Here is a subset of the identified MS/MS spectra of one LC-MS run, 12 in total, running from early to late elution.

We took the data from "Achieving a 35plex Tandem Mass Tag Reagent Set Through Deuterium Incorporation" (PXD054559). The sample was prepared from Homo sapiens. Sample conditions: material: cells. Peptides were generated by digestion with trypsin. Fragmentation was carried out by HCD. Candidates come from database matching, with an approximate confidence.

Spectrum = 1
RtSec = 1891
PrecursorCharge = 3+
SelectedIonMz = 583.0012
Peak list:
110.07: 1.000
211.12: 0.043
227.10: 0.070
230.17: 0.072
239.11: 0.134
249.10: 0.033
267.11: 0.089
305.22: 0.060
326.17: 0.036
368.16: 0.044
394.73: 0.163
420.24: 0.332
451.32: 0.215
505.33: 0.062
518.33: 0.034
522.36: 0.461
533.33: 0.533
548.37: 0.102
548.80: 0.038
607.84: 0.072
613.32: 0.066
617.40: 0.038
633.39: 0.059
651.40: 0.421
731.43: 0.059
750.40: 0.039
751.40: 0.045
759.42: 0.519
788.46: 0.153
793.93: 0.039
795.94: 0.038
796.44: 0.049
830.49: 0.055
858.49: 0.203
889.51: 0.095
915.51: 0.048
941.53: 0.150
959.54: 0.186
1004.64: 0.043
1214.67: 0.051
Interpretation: [TMTpro]-DIPEVTHEAK[TMTpro]
P(correct): 99%
Modified residues: a TMTpro tag on the N-terminus and a TMTpro tag on K10; Protein match: Autophagy-related protein 13 (ATG13, O75143)
Assigned peaks:
  110.07 imm H
  211.12 int. TH-CO
  227.10 int. PE
  239.11 int. TH
  249.10 int. HE-H2O
  267.11 int. HE
  305.22 whole tag
  326.17 int. PEV
  368.16 int. THE
  394.73 y4²⁺
  420.24 b1
  451.32 y1
  505.33 a2
  522.36 y2
  533.33 b2
  548.80 b7²⁺
  607.84 y8²⁺
  613.32 b8²⁺
  633.39 y3-H2O
  651.40 y3
  731.43 a4
  759.42 b4
  788.46 y4
  830.49 a5
  858.49 b5
  889.51 y5
  941.53 b6-H2O
  959.54 b6
  1214.67 y8

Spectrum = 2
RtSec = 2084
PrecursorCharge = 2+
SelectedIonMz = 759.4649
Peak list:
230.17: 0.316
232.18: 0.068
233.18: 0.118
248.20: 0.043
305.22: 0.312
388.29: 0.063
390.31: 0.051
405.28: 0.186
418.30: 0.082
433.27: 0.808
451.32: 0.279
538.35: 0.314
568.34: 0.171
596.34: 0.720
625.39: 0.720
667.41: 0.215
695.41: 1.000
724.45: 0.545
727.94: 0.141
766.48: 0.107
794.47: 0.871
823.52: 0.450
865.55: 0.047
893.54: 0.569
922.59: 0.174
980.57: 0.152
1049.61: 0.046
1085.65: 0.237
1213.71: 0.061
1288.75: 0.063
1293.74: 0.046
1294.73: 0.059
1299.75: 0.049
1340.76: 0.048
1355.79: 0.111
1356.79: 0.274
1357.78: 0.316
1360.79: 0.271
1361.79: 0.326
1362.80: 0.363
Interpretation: [TMTpro]-QYVVVSSK[TMTpro]
P(correct): 99%
Modified residues: a TMTpro tag on the N-terminus and a TMTpro tag on K8; Protein match: Rho-associated protein kinase 1 (ROCK1, Q13464)
Assigned peaks:
  305.22 whole tag
  405.28 a1
  433.27 b1
  451.32 y1
  538.35 y2
  568.34 a2
  596.34 b2
  625.39 y3
  667.41 a3
  695.41 b3
  724.45 y4
  766.48 a4
  794.47 b4
  823.52 y5
  865.55 a5
  893.54 b5
  922.59 y6
  980.57 b6
  1085.65 y7

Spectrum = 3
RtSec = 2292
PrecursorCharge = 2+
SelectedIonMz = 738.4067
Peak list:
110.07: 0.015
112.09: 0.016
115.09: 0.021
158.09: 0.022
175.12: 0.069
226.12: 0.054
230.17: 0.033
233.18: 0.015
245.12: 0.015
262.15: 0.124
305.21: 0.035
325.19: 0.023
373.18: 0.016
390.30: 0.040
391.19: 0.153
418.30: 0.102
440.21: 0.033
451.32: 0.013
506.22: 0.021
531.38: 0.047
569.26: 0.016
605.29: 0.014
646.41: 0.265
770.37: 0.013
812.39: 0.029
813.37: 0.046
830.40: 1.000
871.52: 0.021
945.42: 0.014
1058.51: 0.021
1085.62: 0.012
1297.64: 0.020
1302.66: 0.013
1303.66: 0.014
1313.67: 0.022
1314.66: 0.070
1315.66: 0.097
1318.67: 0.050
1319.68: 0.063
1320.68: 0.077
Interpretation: [TMTpro]-LIDPQVDESR
P(correct): 99%
Modified residues: a TMTpro tag on the N-terminus; Protein match: E3 ubiquitin-protein ligase RNF213 (RNF213, Q63HN8)
Assigned peaks:
  112.09 imm R-NH3
  158.09 y1-NH3
  175.12 y1
  226.12 int. PQ
  245.12 y2-NH3
  262.15 y2
  305.21 whole tag
  325.19 int. PQV
  373.18 y3-H2O
  390.30 a1
  391.19 y3
  418.30 b1
  440.21 int. DPQV
  506.22 y4
  531.38 b2
  569.26 int. PQVDE
  605.29 y5
  646.41 b3
  812.39 y7-H2O
  813.37 y7-NH3
  830.40 y7
  871.52 b5
  945.42 y8
  1058.51 y9
  1085.62 b7

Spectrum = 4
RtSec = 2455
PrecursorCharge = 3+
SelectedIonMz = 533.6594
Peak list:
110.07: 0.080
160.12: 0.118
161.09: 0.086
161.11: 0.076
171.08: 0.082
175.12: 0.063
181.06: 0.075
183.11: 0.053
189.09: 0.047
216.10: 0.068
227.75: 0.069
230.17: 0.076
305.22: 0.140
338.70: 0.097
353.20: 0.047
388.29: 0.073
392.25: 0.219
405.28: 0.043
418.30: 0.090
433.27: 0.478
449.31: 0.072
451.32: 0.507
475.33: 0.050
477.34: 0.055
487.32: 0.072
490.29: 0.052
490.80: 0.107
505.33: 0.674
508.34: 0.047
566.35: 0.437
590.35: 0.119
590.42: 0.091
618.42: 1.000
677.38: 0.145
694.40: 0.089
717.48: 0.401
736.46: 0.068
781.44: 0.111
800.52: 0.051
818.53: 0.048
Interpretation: [TMTpro]-SILVTSQDK[TMTpro]
P(correct): 99%
Modified residues: a TMTpro tag on the N-terminus and a TMTpro tag on K9
Assigned peaks:
  161.09 int. TS-CO
  171.08 int. TS-H2O
  189.09 int. TS
  216.10 int. SQ
  305.22 whole tag
  338.70 y3-H2O²⁺
  392.25 b1
  451.32 y1
  477.34 a2
  487.32 b2-H2O
  505.33 b2
  566.35 y2
  590.42 a3
  618.42 b3
  677.38 y3-NH3
  694.40 y3
  717.48 b4
  781.44 y4
  800.52 b5-H2O
  818.53 b5

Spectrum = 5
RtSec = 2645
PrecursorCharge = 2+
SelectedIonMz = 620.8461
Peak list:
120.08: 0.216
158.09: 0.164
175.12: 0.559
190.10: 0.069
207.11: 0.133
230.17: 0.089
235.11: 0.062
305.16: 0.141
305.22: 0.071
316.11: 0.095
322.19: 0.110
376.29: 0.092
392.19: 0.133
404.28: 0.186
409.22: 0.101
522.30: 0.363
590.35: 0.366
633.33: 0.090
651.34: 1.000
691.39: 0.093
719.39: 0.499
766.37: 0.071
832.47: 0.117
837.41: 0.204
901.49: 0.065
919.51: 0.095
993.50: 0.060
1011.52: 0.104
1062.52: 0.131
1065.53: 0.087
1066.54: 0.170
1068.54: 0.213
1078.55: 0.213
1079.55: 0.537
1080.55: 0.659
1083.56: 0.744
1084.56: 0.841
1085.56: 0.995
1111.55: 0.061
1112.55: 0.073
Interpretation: [TMTpro]-VADEISFR
P(correct): 99%
Modified residues: a TMTpro tag on the N-terminus; Protein match: Phosphorylated adapter RNA export protein (PHAX, Q9H814)
Assigned peaks:
  120.08 imm F
  158.09 y1-NH3
  175.12 y1
  207.11 int. SF-CO
  235.11 int. SF
  305.16 y2-NH3
  305.22 whole tag
  316.11 int. ADE
  322.19 y2
  376.29 a1
  392.19 y3-NH3
  404.28 b1
  409.22 y3
  522.30 y4
  590.35 b3
  633.33 y5-H2O
  651.34 y5
  691.39 a4
  719.39 b4
  766.37 y6
  832.47 b5
  837.41 y7
  901.49 b6-H2O
  919.51 b6

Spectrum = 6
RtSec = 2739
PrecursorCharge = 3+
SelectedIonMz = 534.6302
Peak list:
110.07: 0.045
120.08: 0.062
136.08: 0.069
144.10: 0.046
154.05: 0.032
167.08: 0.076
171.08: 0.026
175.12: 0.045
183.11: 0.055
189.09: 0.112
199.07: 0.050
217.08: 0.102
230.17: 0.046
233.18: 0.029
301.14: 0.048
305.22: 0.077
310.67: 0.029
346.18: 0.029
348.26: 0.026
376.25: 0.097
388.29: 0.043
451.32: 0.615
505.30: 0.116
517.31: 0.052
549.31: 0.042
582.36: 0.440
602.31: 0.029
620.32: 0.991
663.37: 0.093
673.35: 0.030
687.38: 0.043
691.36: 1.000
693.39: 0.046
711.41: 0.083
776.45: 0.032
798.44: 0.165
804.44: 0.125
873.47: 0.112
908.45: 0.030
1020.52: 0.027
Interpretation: [TMTpro]-AEDALSEMK[TMTpro]
P(correct): 99%
Modified residues: a TMTpro tag on the N-terminus and a TMTpro tag on K9; Protein match: Ankycorbin (RAI14, Q9P0K7)
Assigned peaks:
  189.09 int. SE-CO
  199.07 int. SE-H2O
  217.08 int. SE
  305.22 whole tag
  348.26 a1
  376.25 b1
  451.32 y1
  505.30 b2
  582.36 y2
  602.31 b3-H2O
  620.32 b3
  663.37 a4
  673.35 b4-H2O
  691.36 b4
  693.39 y3-H2O
  711.41 y3
  776.45 a5
  798.44 y4
  804.44 b5
  873.47 b6-H2O
  1020.52 b7

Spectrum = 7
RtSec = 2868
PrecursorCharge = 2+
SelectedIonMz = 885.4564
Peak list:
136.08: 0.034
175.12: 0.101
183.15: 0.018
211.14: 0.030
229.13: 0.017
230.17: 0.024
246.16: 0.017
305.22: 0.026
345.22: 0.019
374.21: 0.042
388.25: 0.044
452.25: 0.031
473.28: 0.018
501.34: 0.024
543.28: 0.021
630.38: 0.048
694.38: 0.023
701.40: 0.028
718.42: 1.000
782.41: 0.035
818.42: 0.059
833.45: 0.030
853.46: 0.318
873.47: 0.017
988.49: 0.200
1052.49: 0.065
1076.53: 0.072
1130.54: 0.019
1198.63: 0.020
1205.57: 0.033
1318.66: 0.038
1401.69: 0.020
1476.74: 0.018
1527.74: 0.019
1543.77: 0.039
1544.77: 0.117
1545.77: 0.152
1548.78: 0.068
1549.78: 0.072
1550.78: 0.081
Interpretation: [TMTpro]-M[Oxidation]LEGGEDPLYVAR
P(correct): 99%
Modified residues: a TMTpro tag on the N-terminus and oxidation on M1; Protein match: ATPase WRNIP1 (WRNIP1, Q96S55)
Assigned peaks:
  136.08 imm Y
  175.12 y1
  183.15 int. PL-CO
  211.14 int. PL
  229.13 y2-NH3
  246.16 y2
  305.22 whole tag
  345.22 y3
  374.21 int. PLY
  452.25 b1
  473.28 int. PLYV
  501.34 b2-CH4SO
  630.38 b3-CH4SO
  694.38 b3
  701.40 y6-NH3
  718.42 y6
  833.45 y7
  853.46 prec-CH4SO²⁺
  873.47 b6-CH4SO
  988.49 b7-CH4SO
  1052.49 b7
  1076.53 y10
  1198.63 b9-CH4SO
  1205.57 y11
  1318.66 y12

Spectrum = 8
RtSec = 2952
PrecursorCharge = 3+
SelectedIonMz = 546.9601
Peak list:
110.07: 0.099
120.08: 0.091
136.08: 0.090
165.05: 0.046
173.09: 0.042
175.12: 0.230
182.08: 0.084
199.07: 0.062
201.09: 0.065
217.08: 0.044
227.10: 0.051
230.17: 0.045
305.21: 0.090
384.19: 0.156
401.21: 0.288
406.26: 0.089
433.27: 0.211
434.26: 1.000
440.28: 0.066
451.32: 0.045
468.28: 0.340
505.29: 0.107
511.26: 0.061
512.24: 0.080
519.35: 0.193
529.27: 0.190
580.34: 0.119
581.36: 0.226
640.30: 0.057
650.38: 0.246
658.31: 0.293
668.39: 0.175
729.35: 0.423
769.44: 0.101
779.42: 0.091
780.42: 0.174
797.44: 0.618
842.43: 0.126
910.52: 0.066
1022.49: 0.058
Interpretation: [TMTpro]-YLSELAEQPER
P(correct): 99%
Modified residues: a TMTpro tag on the N-terminus; Protein match: Histone acetyltransferase KAT8 (KAT8, Q9H7Z6)
Assigned peaks:
  136.08 imm Y
  173.09 int. AE-CO
  175.12 y1
  199.07 int. SE-H2O
  201.09 int. AE
  217.08 int. SE
  227.10 int. PE
  305.21 whole tag
  384.19 y3-NH3
  401.21 y3
  440.28 a1
  468.28 b1
  511.26 y4-H2O
  512.24 y4-NH3
  529.27 y4
  581.36 b2
  640.30 y5-H2O
  650.38 b3-H2O
  658.31 y5
  668.39 b3
  729.35 y6
  769.44 a4
  779.42 b4-H2O
  797.44 b4
  842.43 y7
  910.52 b5

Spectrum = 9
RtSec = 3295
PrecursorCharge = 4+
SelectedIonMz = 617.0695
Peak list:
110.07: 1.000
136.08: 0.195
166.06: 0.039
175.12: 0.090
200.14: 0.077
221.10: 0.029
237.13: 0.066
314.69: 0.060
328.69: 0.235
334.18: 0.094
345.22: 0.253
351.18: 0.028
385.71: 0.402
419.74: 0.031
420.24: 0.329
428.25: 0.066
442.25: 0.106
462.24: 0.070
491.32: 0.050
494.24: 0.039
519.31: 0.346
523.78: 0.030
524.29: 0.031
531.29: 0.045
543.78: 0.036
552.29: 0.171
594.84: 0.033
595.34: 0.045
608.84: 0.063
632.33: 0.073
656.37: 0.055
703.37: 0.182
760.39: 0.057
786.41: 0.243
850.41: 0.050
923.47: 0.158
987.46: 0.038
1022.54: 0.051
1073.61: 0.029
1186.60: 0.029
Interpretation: [TMTpro]-DVHNIYGLYVHM[Oxidation]ATADGLR
P(correct): 99%
Modified residues: a TMTpro tag on the N-terminus and oxidation on M12; Protein match: Neutral alpha-glucosidase AB (GANAB, Q14697)
Assigned peaks:
  110.07 imm H
  136.08 imm Y
  175.12 y1
  237.13 int. VH
  328.69 b3²⁺
  334.18 int. IYG
  345.22 y3
  351.18 int. VHN
  385.71 b4²⁺
  420.24 b1
  442.25 b5²⁺
  462.24 y9-CH4SO²⁺
  491.32 a2
  494.24 y9²⁺
  519.31 b2
  523.78 b6²⁺
  524.29 b6²⁺ iso1
  531.29 y5
  552.29 b7²⁺
  608.84 b8²⁺
  632.33 y6
  656.37 b3
  703.37 y7
  786.41 y8-CH4SO
  850.41 y8
  923.47 y9-CH4SO
  987.46 y9
  1022.54 y10-CH4SO

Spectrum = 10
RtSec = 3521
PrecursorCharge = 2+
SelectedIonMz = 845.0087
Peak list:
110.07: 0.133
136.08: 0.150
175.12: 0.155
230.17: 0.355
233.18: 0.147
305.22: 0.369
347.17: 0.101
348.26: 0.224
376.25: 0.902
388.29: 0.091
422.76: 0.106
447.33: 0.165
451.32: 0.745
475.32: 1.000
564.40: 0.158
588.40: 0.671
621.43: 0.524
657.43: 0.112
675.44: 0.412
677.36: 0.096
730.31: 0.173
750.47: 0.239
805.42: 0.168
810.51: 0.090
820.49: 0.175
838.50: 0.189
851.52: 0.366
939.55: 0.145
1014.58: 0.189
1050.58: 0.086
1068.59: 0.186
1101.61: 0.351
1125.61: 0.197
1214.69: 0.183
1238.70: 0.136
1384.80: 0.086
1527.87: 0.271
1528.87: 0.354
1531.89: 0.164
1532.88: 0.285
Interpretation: [TMTpro]-AVISYTEGLK[TMTpro]
P(correct): 99%
Modified residues: a TMTpro tag on the N-terminus and a TMTpro tag on K10; Protein match: Tetratricopeptide repeat protein 4 (TTC4, O95801)
Assigned peaks:
  136.08 imm Y
  305.22 whole tag
  348.26 a1
  376.25 b1
  447.33 a2
  451.32 y1
  475.32 b2
  564.40 y2
  588.40 b3
  621.43 y3
  657.43 b4-H2O
  675.44 b4
  750.47 y4
  810.51 a5
  820.49 b5-H2O
  838.50 b5
  851.52 y5
  939.55 b6
  1014.58 y6
  1050.58 b7-H2O
  1068.59 b7
  1101.61 y7
  1125.61 b8
  1214.69 y8
  1238.70 b9

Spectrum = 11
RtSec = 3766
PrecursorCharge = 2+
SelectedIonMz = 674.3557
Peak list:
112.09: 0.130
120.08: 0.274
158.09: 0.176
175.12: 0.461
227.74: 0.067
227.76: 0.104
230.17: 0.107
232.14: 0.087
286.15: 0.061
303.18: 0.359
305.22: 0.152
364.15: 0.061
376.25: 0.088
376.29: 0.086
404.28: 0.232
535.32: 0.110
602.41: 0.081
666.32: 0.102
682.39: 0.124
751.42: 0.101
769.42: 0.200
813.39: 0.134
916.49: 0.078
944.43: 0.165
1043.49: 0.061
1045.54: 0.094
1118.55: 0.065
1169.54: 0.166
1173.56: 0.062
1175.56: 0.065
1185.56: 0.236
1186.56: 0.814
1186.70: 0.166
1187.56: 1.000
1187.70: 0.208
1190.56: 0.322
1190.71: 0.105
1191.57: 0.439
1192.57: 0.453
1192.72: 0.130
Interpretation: [TMTpro]-VMFSFEAGR
P(correct): 99%
Modified residues: a TMTpro tag on the N-terminus; Protein match: Docking protein 1 (DOK1, Q99704)
Assigned peaks:
  112.09 imm R-NH3
  120.08 imm F
  158.09 y1-NH3
  175.12 y1
  232.14 y2
  286.15 y3-NH3
  303.18 y3
  305.22 whole tag
  364.15 int. SFE
  376.29 a1
  404.28 b1
  535.32 b2
  666.32 y6
  682.39 b3
  751.42 b4-H2O
  769.42 b4
  813.39 y7
  916.49 b5
  944.43 y8
  1045.54 b6

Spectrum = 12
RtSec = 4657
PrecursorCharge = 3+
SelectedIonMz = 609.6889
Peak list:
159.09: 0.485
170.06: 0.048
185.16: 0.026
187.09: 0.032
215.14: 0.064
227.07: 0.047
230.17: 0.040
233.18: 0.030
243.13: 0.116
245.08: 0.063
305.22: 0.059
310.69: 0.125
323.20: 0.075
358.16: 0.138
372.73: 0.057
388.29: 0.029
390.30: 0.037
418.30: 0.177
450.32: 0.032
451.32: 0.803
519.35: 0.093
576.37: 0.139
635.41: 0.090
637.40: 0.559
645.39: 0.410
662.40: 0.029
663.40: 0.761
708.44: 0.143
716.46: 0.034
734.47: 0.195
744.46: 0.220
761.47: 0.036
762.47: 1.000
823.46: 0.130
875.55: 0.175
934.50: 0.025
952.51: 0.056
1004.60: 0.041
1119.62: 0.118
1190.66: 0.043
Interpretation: [TMTpro]-LTGSVLEDAWK[TMTpro]
P(correct): 99%
Modified residues: a TMTpro tag on the N-terminus and a TMTpro tag on K11; Protein match: Polyadenylate-binding protein-interacting protein 1 (PAIP1, Q9H074)
Assigned peaks:
  159.09 imm W
  215.14 int. LE-CO
  227.07 int. ED-H2O
  243.13 int. LE
  245.08 int. ED
  305.22 whole tag
  310.69 y2-NH3²⁺
  358.16 int. LED
  390.30 a1
  418.30 b1
  451.32 y1
  519.35 b2
  576.37 b3
  635.41 a4
  637.40 y2
  645.39 b4-H2O
  663.40 b4
  708.44 y3
  734.47 a5
  744.46 b5-H2O
  762.47 b5
  823.46 y4
  875.55 b6
  934.50 y5-H2O
  952.51 y5
  1004.60 b7
  1119.62 b8
  1190.66 b9